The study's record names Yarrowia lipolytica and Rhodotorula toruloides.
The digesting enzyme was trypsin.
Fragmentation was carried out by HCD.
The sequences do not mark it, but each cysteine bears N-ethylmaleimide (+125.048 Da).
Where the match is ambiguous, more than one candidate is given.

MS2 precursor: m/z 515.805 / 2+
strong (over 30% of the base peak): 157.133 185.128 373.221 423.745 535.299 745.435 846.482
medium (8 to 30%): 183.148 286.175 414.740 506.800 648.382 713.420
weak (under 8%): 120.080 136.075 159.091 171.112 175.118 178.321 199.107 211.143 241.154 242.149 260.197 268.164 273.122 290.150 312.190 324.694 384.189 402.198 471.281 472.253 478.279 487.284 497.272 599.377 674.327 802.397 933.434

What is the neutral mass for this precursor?
1029.595 Da; that is (m/z − 1.00728) times 2.

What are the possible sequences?
AITPLGGFVR
Probability correct: 99%

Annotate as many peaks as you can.
y1 +R at 175.12, y4 +GFV at 478.28, y5 +G at 535.30, y6 +L at 648.38, y6++ at 324.69, y7 +P at 745.44, y7++ at 373.22, y8 +T at 846.48, y8++ at 423.75, b2 +AI at 185.13, b3 +T at 286.18, y8-H2O++ at 414.74, y9-H2O++ at 471.28, b3-H2O at 268.16, a2 at 157.13, prec-H2O++ at 506.80, int LG at 171.11, int PL-CO at 183.15, int TP at 199.11, int PL at 211.14, int ITP at 312.19, int PLGGF at 472.25, imm F at 120.08

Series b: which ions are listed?
b2 and b3.

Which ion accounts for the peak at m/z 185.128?
At m/z 185.128: b2, corresponding to the first 2 residues (AI), charge 1+.